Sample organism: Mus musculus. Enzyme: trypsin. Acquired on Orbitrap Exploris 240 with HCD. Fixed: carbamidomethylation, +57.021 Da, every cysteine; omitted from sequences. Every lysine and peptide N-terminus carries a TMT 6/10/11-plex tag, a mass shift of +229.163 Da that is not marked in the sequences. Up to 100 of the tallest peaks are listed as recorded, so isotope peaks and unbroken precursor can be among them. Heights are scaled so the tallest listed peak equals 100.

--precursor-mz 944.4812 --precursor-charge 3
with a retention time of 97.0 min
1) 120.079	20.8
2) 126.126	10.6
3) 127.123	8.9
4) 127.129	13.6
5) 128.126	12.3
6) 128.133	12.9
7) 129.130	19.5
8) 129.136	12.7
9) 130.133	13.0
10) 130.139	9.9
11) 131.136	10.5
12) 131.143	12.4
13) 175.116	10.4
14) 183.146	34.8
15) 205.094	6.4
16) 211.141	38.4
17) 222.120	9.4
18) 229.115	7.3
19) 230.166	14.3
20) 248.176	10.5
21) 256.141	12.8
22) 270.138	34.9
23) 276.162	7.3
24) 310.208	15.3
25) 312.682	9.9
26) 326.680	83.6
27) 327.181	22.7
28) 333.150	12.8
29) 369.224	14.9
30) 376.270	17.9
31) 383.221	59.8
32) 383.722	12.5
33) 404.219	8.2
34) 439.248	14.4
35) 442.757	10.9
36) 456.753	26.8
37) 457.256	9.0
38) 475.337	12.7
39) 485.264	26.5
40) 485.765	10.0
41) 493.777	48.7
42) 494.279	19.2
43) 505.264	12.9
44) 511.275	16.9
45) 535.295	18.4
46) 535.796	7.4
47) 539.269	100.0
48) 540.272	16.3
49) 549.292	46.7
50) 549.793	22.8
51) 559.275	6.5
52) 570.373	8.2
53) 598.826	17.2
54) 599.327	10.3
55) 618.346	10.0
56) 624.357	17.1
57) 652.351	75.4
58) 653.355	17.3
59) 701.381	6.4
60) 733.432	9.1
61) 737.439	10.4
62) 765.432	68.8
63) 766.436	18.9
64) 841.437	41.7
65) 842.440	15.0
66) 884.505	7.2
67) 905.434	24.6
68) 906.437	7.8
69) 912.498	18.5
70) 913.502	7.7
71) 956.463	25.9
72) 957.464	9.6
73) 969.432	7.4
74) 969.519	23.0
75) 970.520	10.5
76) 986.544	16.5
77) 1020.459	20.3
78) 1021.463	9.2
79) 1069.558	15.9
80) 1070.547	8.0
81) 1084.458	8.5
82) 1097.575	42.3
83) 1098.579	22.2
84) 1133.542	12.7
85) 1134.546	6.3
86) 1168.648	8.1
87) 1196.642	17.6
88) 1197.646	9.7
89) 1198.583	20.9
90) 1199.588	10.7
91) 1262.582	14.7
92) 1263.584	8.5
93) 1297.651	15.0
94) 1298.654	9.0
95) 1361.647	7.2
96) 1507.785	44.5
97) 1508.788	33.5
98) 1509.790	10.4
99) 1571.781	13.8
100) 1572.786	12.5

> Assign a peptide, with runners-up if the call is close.
1. DGHLLFGQVPLVEIDGM(ox)M(ox)LTQTR, probability 99%

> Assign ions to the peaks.
120.079 immonium F; 126.126 tag reporter; 127.123 tag reporter; 127.129 tag reporter; 128.126 tag reporter; 128.133 tag reporter; 129.130 tag reporter; 129.136 tag reporter; 130.133 tag reporter; 130.139 tag reporter; 131.136 tag reporter; 131.143 tag reporter; 175.116 y(1); 183.146 int(PL-CO); 205.094 int(FG); 211.141 int(PL); 229.115 int(VE); 230.166 intact tag; 270.138 b(3)++; 276.162 y(2); 310.208 int(VPL); 326.680 b(4)++; 327.181 b(4)++ M+1; 333.150 int(FGQ); 383.221 b(5)++; 383.722 b(5)++ M+1; 404.219 y(3); 439.248 int(PLVE); 456.753 b(6)++; 457.256 b(6)++ M+1; 485.264 b(7)++; 485.765 b(7)++ M+1; 505.264 y(4); 511.275 a(3); 539.269 b(3); 540.272 b(3) M+1; 549.292 b(8)++; 549.793 b(8)++ M+1; 598.826 b(9)++; 599.327 b(9)++ M+1; 618.346 y(5); 624.357 a(4); 652.351 b(4); 653.355 b(4) M+1; 701.381 y(6)-CH4SO; 737.439 a(5); 765.432 b(5); 766.436 b(5) M+1; 884.505 a(6); 905.434 y(8)-CH4SO; 906.437 y(8)-CH4SO M+1; 912.498 b(6); 913.502 b(6) M+1; 969.432 y(8); 969.519 b(7); 970.520 b(7) M+1; 1020.459 y(9)-CH4SO; 1021.463 y(9)-CH4SO M+1; 1084.458 y(9); 1097.575 b(8); 1098.579 b(8) M+1; 1133.542 y(10)-CH4SO; 1134.546 y(10)-CH4SO M+1; 1168.648 a(9); 1196.642 b(9); 1197.646 b(9) M+1; 1262.582 y(11)-CH4SO; 1263.584 y(11)-CH4SO M+1; 1361.647 y(12)-CH4SO; 1571.781 y(14)-CH4SO; 1572.786 y(14)-CH4SO M+1

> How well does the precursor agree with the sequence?
The error is -12.1 ppm, given a calculated m/z of 944.4926.